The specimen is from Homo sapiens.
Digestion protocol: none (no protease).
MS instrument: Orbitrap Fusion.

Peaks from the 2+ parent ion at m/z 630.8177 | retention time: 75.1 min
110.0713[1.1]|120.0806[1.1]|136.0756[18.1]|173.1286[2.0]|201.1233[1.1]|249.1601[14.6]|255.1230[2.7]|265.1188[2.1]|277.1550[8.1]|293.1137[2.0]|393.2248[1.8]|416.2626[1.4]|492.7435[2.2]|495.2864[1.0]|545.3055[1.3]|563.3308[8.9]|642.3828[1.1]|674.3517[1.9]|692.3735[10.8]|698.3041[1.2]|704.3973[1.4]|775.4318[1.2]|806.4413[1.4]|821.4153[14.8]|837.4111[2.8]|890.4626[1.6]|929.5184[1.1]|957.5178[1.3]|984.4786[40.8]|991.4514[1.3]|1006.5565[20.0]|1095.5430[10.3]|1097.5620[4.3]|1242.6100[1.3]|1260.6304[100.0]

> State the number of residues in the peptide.
Its length is 10 residues.

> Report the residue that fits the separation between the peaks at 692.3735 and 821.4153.
The interval measures 129.0418 and matches glutamate (E), residue mass 129.0426.

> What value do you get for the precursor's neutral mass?
Take the m/z, subtract 1.00728, multiply what remains by 2, and you get 1259.621 Da.

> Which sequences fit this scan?
YLYEEGLARF, 0.99

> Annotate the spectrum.
| m/z | ion |
|---|---|
| 120.08 | Imm-F |
| 136.08 | Imm-Y |
| 249.16 | a2 |
| 265.12 | int(YE-CO) |
| 277.16 | b2 |
| 293.11 | int(YE) |
| 393.22 | y3 |
| 492.74 | y8²⁺ |
| 563.33 | y5 |
| 692.37 | y6 |
| 698.30 | b5 |
| 821.42 | y7 |
| 984.48 | y8 |
| 1095.54 | b9 |
| 1097.56 | y9 |
| 1260.63 | prec |

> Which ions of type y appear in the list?
y3, y5, y6, y7, y8 and y9.